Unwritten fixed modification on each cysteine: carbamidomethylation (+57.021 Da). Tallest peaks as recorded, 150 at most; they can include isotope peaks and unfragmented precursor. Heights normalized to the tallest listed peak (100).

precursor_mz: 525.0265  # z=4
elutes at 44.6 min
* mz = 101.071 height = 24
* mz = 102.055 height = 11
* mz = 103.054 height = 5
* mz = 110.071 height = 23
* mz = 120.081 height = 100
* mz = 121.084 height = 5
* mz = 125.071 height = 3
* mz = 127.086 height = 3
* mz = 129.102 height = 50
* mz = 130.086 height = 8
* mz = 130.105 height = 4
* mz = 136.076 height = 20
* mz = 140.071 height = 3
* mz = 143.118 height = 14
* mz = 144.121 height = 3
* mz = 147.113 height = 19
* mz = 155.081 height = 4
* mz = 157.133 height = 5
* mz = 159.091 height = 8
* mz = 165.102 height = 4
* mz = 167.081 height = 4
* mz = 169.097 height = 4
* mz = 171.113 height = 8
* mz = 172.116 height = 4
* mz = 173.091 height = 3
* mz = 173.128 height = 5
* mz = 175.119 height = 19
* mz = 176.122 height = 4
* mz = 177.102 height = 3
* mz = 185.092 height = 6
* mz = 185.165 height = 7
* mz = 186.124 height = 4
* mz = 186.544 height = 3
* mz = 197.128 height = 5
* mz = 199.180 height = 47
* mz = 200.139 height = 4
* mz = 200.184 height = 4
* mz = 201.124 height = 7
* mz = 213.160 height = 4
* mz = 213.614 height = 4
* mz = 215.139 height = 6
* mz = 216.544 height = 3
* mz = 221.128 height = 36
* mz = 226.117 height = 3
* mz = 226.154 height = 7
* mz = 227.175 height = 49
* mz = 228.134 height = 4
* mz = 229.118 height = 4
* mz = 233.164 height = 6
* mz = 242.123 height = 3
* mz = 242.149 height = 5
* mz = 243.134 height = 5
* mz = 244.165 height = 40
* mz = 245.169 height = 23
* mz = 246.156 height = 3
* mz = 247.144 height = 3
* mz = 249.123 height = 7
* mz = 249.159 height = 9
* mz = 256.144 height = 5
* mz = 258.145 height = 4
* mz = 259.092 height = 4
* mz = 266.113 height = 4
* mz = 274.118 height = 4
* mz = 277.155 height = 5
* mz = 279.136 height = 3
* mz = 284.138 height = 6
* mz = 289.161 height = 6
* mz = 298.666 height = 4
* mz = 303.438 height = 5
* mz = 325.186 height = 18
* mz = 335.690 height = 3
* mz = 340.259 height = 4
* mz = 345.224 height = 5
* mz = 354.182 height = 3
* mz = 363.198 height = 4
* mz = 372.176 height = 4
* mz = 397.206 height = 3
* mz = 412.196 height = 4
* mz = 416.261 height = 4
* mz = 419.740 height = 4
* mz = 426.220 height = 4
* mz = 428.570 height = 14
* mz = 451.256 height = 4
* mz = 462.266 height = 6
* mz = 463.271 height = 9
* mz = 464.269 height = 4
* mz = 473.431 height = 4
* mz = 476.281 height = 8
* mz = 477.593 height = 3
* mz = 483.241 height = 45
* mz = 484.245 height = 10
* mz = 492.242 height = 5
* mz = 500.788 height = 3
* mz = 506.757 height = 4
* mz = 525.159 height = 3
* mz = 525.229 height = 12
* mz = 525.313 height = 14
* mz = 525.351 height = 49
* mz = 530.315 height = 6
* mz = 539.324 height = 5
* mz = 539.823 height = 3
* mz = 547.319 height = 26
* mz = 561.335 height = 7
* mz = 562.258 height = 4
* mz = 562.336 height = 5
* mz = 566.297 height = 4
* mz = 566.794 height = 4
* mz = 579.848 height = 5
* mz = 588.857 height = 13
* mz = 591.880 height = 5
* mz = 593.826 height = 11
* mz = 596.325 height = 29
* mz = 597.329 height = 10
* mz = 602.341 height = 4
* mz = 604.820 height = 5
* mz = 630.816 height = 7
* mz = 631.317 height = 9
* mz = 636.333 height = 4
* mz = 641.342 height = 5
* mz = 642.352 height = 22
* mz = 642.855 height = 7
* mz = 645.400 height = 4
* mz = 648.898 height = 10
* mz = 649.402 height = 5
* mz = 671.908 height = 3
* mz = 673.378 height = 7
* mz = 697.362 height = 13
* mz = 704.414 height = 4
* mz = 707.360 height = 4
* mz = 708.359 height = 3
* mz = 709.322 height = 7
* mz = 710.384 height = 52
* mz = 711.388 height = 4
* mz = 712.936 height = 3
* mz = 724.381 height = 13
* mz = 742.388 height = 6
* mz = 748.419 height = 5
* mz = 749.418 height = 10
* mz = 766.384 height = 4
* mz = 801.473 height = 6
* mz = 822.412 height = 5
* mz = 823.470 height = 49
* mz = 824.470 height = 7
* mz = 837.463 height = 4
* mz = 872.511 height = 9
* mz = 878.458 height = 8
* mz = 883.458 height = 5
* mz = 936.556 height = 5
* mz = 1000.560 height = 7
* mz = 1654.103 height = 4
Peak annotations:
175.119,y(1)+ +R
289.161,y(2)+ +N
426.220,y(3)+ +H
213.614,y(3)++
483.241,y(4)+ +G
242.123,y(4)++
596.325,y(5)+ +L
298.666,y(5)++
724.381,y(6)+ +Q
837.463,y(7)+ +L
604.820,y(10)++ +LEE
249.123,b(2)+ +TF
492.242,b(4)+ +KD
742.388,b(6)+ +LH
566.297,b(9)++ +FLE
630.816,b(10)++ +E
707.360,y(6)-NH3+
354.182,y(6)-NH3++
221.128,a(2)+
372.176,internal LEE
101.071,imm. Q
102.055,imm. E
110.071,imm. H
120.081,imm. F
121.084,imm. F isotope
176.122,y(1)+ isotope
484.245,y(4)+ isotope
566.794,b(9)++ isotope
597.329,y(5)+ isotope
631.317,b(10)++ isotope
708.359,y(6)-NH3+ isotope
Call: TFKDLHFLEELQLGHNR 99%
Mods: none
Formula: C95H145N27O27
Monoisotopic mass: 2096.0803 Da
Precursor error: -1.6 ppm
Share of listed intensity explained: 29%
Bonds covered: 12 of 16
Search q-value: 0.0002
Protein: Insulin-like growth factor-binding protein complex acid labile subunit (IGFALS, P35858)
Taxon: Homo sapiens

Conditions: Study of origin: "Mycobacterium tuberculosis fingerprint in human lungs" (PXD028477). Species listed for the study: Homo sapiens and Mycobacterium tuberculosis H37Rv. Recorded for this sample: material: exhaled breath condensate; extract: total protein, trypsin digest. The digestion used trypsin. Measurements were performed with Q Exactive HF-X as the instrument.